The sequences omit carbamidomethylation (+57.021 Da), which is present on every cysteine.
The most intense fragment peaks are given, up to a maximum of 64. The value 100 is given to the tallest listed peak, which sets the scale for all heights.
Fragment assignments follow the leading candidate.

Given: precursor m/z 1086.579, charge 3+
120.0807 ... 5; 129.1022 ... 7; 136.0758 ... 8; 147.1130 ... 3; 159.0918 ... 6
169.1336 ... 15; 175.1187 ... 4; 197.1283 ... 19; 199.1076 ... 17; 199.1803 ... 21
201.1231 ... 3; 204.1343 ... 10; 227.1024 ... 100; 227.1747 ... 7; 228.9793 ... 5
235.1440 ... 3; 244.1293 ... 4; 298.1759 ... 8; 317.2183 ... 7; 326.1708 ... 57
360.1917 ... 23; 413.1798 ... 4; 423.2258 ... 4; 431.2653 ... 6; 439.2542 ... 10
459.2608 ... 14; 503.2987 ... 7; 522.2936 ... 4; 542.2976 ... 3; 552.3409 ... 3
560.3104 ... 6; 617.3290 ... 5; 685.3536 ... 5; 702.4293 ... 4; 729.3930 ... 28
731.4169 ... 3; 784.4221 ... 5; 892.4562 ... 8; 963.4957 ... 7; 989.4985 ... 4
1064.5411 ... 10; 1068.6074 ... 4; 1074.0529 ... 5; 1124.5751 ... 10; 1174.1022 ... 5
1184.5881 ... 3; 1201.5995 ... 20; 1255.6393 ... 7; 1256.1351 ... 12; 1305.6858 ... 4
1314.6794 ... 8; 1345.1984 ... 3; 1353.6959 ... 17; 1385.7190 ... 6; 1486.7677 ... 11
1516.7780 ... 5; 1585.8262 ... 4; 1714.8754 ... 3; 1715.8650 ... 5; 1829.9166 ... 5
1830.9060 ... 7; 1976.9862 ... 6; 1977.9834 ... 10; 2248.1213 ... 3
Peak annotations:
y(1) +K: 147.1130
y(2) +G: 204.1343
y(3) +L: 317.2183
y(4) +W: 503.2987
y(6) +PE: 729.3930
y(7) +Y: 892.4562
y(8) +A: 963.4957
y(9) +T: 1064.5411
y(10) +H: 1201.5995
y(11) +I: 1314.6794
y(12) +A: 1385.7190
y(13) +T: 1486.7677
y(14) +V: 1585.8262
y(15) +E: 1714.8754
y(16) +D: 1829.9166
y(17) +F: 1976.9862
y(19) 2+ +GL: 1074.0529
y(20) +T: 2248.1213
y(20) 2+: 1124.5751
y(21) 2+ +V: 1174.1022
y(22) 2+ +Y: 1255.6393
y(24) 2+ +PV: 1353.6959
b(2) +LI: 227.1747
b(5) +PEV: 552.3409
y(1)-H2O: 129.1022
y(10)-NH3: 1184.5881
y(14)-H2O 2+: 784.4221
y(24)-NH3 2+: 1345.1984
a(2): 199.1803
int(PEV): 326.1708
int(PVY): 360.1917
int(PEW): 413.1798
int(PEVP): 423.2258
int(IPEV): 439.2542
int(VPVY): 459.2608
int(PEVPV): 522.2936
int(PVYVT): 560.3104
int(PVYVTG): 617.3290
int(PEVPVY): 685.3536
immonium F: 120.0807
immonium Y: 136.0758
immonium W: 159.0918
y(22) 2+ isotope: 1256.1351
y(15) isotope: 1715.8650
y(16) isotope: 1830.9060
y(17) isotope: 1977.9834
Assignment: LIPEVPVYVTGLFDEVTAIHTAYPEWLGK (prob. 99%)
Modifications: none | Calculated monoisotopic mass: 3256.7060 Da | Share of listed intensity explained: 67% | Bond coverage: 22 of 28 | Neutral mass: 3256.715 Da

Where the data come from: Conditions of this sample: organism: Metallosphaera javensis and Candidatus Micrarchaeota ARM-1; material: whole cells; treatment: co-culture with symbiont ARM-1. Protein digestion was performed with trypsin. Instrument used: Orbitrap Exploris 480. Fragmentation used: HCD.